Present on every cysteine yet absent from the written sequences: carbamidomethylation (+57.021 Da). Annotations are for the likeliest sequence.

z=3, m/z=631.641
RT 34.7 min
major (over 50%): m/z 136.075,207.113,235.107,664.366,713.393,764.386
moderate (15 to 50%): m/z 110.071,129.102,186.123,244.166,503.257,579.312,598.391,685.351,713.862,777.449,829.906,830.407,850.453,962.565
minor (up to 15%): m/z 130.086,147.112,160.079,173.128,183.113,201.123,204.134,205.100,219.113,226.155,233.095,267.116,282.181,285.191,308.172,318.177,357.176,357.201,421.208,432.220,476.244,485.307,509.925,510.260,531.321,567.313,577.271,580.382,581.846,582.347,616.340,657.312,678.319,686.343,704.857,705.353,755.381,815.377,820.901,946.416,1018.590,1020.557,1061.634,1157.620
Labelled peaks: 147.11 -> y1 +K | 204.13 -> y2 +G | 318.18 -> y4 +GG | 432.22 -> y5 +N | 503.26 -> y6 +A | 616.34 -> y7 +L | 713.39 -> y8 +P | 357.20 -> y8 2+ | 850.45 -> y9 +H | 1020.56 -> y11 +GI | 1157.62 -> y12 +H | 579.31 -> y12 2+ | 685.35 -> y14 2+ +PD | 713.86 -> y15 2+ +G | 764.39 -> y16 2+ +T | 509.93 -> y16 3+ | 829.91 -> y17 2+ +M | 235.11 -> b2 +AY | 129.10 -> y1-H2O | 130.09 -> y1-NH3 | 186.12 -> y2-H2O | 704.86 -> y15-H2O 2+ | 705.35 -> y15-NH3 2+ | 755.38 -> y16-H2O 2+ | 820.90 -> y17-H2O 2+ | 207.11 -> a2 | 205.10 -> int. MT-CO | 233.10 -> int. MT | 282.18 -> int. PLA | 308.17 -> int. HGI | 657.31 -> int. PDHGIH | 110.07 -> imm. H | 136.08 -> imm. Y | 510.26 -> y16 3+ 13C | 830.41 -> y17 2+ 13C
Suggested sequence: AYMTGPDHGIHPLANGGGK (prob. 99%)
Modified residues: none; Molecular formula: C82H125N25O25S; Calculated monoisotopic mass: 1891.8999 Da; Matched intensity: 68%; Order taken from the database: A1-Y2, P6-D7, G9-I10
Likely also present: VTVGKLPPPEPK, 2+, precursor 631.38. Ions: 201.12 -> b2 | 244.17 -> y2 | 485.31 -> b5 | 567.31 -> y5 | 598.39 -> b6 | 664.37 -> y6 | 777.45 -> y7 | 962.57 -> y9 | 1018.59 -> b10 | 1061.63 -> y10

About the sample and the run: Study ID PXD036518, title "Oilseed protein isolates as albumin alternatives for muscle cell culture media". Conditions of this sample: organism: Brassica napus; material: rapeseed protein isolate; extract: alkaline extraction, acid precipitation, soluble at pH 7.2, ultrafiltration 3 kDa. Protease for the digest: trypsin. Mass spectrometer Orbitrap Exploris 480, fragmentation HCD.